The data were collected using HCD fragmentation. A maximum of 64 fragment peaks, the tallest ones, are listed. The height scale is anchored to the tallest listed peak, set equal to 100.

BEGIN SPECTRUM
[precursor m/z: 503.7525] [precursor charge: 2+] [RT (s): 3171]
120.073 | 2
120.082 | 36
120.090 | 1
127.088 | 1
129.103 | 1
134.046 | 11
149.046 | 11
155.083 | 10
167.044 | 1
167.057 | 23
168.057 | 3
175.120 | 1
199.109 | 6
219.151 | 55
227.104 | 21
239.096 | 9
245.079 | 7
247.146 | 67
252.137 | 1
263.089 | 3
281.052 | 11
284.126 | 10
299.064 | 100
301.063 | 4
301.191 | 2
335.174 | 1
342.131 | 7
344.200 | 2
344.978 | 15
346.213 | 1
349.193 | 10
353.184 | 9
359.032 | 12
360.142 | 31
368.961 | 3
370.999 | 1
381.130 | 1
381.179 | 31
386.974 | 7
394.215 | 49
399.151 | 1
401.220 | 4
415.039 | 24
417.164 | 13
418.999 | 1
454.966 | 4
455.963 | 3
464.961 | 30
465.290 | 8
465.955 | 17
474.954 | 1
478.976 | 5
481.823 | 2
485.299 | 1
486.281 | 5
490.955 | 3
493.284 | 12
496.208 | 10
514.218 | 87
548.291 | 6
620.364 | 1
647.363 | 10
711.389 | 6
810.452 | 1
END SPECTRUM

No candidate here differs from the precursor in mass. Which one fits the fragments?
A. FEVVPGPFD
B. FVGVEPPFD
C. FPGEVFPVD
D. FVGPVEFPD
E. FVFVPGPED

Final answer: E, FVFVPGPED.

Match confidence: 99%
Peaks accounted for:
  120.08 imm(F)
  127.09 int PG-CO
  134.05 y1
  155.08 int PG
  199.11 int PE-CO
  219.15 a2
  227.10 int PE
  245.08 y2-H2O
  247.15 b2
  252.14 int PGP
  263.09 y2
  284.13 int GPE
  342.13 y3-H2O
  344.20 int FVP
  346.21 int VFV
  360.14 y3
  381.18 int PGPE
  394.22 b3
  399.15 y4-H2O
  401.22 int FVPG
  417.16 y4
  465.29 a4
  493.28 b4
  496.21 y5-H2O
  514.22 y5
  647.36 b6